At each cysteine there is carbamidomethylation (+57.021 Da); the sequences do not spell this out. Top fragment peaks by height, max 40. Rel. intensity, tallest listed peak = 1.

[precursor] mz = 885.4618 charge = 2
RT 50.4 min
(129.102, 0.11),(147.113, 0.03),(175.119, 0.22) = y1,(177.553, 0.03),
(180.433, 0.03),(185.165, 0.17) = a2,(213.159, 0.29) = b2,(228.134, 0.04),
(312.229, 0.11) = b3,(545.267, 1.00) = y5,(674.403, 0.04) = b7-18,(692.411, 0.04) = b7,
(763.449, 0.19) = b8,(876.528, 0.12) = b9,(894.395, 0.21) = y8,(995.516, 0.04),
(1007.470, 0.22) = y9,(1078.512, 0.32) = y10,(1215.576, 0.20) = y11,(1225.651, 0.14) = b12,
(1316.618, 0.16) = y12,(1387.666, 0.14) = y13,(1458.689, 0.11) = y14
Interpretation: VIVAATHAIFSDPASDR
Probability correct: 0.99
Formula: C78H124N22O25 | Precursor neutral mass: 1768.909 Da

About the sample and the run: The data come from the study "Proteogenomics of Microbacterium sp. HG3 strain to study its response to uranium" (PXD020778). This one is from Microbacterium sp. Experimental condition: strain: HG3. Cleavage enzyme: trypsin. Instrument | Q Exactive HF.